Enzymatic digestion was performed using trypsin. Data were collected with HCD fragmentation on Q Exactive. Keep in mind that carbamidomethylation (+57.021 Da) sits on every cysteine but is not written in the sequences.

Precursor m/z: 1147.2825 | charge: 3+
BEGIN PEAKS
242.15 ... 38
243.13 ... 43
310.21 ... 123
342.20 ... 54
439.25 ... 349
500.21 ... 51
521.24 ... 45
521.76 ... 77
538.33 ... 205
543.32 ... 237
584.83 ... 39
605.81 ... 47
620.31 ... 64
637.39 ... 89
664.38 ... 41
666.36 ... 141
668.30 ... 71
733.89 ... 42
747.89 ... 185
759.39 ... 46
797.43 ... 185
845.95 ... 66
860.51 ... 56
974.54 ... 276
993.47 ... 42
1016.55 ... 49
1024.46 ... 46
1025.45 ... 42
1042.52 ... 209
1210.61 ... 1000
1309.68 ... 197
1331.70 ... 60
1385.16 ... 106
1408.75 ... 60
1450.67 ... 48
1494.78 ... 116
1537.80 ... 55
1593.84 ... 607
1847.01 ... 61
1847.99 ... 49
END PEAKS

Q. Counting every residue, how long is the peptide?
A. It has 31 residues.

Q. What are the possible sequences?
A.
- NIIVSHPVNPPYYVPVIEVVPAPWTDPEVAK - 0.99

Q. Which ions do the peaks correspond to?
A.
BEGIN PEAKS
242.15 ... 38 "unassigned"
243.13 ... 43 "IE internal"
310.21 ... 123 "PVI internal"
342.20 ... 54 "VIE internal"
439.25 ... 349 "PVIE internal"
500.21 ... 51 "PWTD internal"
521.24 ... 45 "PPYY internal"
521.76 ... 77 "y9++"
538.33 ... 205 "PVIEV internal"
543.32 ... 237 "y5"
584.83 ... 39 "b11++"
605.81 ... 47 "y11++"
620.31 ... 64 "PPYYV internal"
637.39 ... 89 "PVIEVV internal"
664.38 ... 41 "b6"
666.36 ... 141 "b12++"
668.30 ... 71 "PAPWTD internal"
733.89 ... 42 "unassigned"
747.89 ... 185 "b13++"
759.39 ... 46 "y7"
797.43 ... 185 "b14++"
845.95 ... 66 "b15++"
860.51 ... 56 "b8"
974.54 ... 276 "b9"
993.47 ... 42 "unassigned"
1016.55 ... 49 "b18++"
1024.46 ... 46 "unassigned"
1025.45 ... 42 "unassigned"
1042.52 ... 209 "y9"
1210.61 ... 1000 "y11"
1309.68 ... 197 "y12"
1331.70 ... 60 "b12"
1385.16 ... 106 "unassigned"
1408.75 ... 60 "y13"
1450.67 ... 48 "unassigned"
1494.78 ... 116 "b13"
1537.80 ... 55 "y14"
1593.84 ... 607 "b14"
1847.01 ... 61 "y17"
1847.99 ... 49 "unassigned"
END PEAKS

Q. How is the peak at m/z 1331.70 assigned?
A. The m/z 1331.70 peak is b12, meaning the first 12 residues (NIIVSHPVNPPY), charge 1+.

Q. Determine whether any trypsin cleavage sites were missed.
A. Zero.

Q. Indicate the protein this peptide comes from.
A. 3-hydroxyacyl-CoA dehydrogenase (PSYICH_LOCUS10169, A0A9P0D389), residues 137 to 167.

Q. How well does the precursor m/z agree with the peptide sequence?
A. Taking 1147.2815 as the calculated m/z, the error equals +0.8 ppm.